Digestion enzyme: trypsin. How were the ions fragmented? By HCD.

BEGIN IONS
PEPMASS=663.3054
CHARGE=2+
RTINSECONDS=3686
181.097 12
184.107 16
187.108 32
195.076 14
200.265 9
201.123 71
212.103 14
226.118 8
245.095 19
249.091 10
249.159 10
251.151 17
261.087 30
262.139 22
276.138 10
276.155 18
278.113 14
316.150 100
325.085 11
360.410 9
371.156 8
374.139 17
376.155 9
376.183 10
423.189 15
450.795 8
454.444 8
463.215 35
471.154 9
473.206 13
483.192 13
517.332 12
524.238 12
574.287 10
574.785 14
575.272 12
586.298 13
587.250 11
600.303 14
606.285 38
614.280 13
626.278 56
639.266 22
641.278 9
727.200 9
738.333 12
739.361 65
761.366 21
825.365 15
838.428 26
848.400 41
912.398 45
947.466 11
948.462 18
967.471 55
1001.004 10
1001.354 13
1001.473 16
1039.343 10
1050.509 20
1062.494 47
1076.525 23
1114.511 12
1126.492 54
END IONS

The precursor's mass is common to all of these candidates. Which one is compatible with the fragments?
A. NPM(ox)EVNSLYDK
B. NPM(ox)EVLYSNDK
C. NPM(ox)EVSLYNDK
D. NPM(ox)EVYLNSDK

NPM(ox)EVLYSNDK, listed as B.

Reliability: 99%
Labelled peaks: 262.139: y2; 376.183: y3; 463.215: y4; 626.278: y5; 739.361: y6; 838.428: y7; 967.471: y8; 1114.511: y9; 606.285: y10 2+; 212.103: b2; 587.250: b5; 1050.509: y9-CH4SO; 574.287: y10-CH4SO 2+; 195.076: b2-NH3; 471.154: b4-NH3; 184.107: a2; 374.139: internal PM(ox)E; 376.155: internal M(ox)EV; 473.206: internal PM(ox)EV; 574.785: y10-CH4SO 2+ M+1
Probable co-eluting peptide: TVDVSSVDTM(ox)KE (2+, m/z 663.81): 201.123: b2; 276.155: y2; 316.150: b3; 423.189: y3; 524.238: y4; 639.266: y5; 738.333: y6; 825.365: y7; 912.398: y8; 1126.492: y10